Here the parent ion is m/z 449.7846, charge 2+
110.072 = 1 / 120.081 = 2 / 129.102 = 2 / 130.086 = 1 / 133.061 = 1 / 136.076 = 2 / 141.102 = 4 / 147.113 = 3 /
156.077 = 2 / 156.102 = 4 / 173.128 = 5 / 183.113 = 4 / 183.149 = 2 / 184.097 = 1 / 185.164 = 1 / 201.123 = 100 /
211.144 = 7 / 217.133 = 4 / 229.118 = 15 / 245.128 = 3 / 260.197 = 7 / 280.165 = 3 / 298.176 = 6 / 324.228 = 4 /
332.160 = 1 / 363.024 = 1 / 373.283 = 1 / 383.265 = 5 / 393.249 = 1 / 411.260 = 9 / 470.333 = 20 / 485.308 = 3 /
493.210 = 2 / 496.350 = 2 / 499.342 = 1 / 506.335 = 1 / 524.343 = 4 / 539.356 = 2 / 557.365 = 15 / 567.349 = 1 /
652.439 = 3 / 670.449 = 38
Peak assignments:
  147.11 y1
  260.20 y2
  373.28 y3
  470.33 y4
  557.37 y5
  670.45 y6
  229.12 b2
  129.10 y1-18
  130.09 y1-17
  539.36 y5-18
  652.44 y6-18
  383.27 y7-18(2+)
  201.12 a2
  183.15 internal PL-28
  211.14 internal PL
  280.17 internal LSP-18
  298.18 internal LSP
  324.23 internal PLI
  411.26 internal ILSP
Top hit: DILSPLIK (99%)
Mods: none
Elemental formula: C42H75N9O12
Theoretical neutral mass: 897.5535 Da
Mass error: +1.3 ppm
Explained intensity: 83%
Bond coverage: 6 of 7
Order taken from the database: D1-I2

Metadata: The sample originates from Marchantia polymorpha. Conditions of this sample: run type: fraction series; material: thallus with rhizoids; pooled conditions: Tak-1, Tak-2, Mpfer-1, Mpmri-1; extract: strong cation exchange fractionation; fraction: SCX fraction 5. Digestion of the proteins employed trypsin. The peptide ions were fragmented by HCD; the mass spectrometer was Q Exactive Plus.